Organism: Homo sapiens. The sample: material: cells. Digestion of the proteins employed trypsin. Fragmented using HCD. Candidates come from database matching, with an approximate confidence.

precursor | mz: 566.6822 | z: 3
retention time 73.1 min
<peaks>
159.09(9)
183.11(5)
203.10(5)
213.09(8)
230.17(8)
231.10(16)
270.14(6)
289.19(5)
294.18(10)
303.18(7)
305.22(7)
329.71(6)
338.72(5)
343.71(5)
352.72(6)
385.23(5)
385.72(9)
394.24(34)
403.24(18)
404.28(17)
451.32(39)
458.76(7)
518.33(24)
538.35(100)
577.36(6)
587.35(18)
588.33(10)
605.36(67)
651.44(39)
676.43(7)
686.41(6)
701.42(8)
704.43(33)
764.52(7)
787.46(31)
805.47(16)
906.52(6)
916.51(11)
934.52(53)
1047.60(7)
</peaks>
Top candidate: (tmtpro)-VNSVTELLSK(tmtpro)
Conf.: secure
PTMs: a TMTpro tag on the N-terminus and a TMTpro tag on K10
Chemical formula: C63[13C]14H134N14[15N]4O23
Monoisotopic mass: 1697.0220 Da
Intensity explained: 78%
Cleavages seen: 9 of 9
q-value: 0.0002
Taxon: Homo sapiens
Neutral mass: 1697.025 Da
Residues whose order the peaks leave open: none
Peak assignments:
y1	451.32
y2	538.35
y3	651.44
y4	764.52
b1	404.28
b2	518.33
b3	605.36
b4	704.43
b5	805.47
b6	934.52
b7	1047.60
b3-H2O	587.35
b3-NH3	588.33
b4-H2O	686.41
b5-H2O	787.46
b6-H2O	916.51
a3	577.36
a4	676.43
a6	906.52
internal TE-CO	203.10
internal TE-H2O	213.09
internal TE	231.10
whole tag	305.22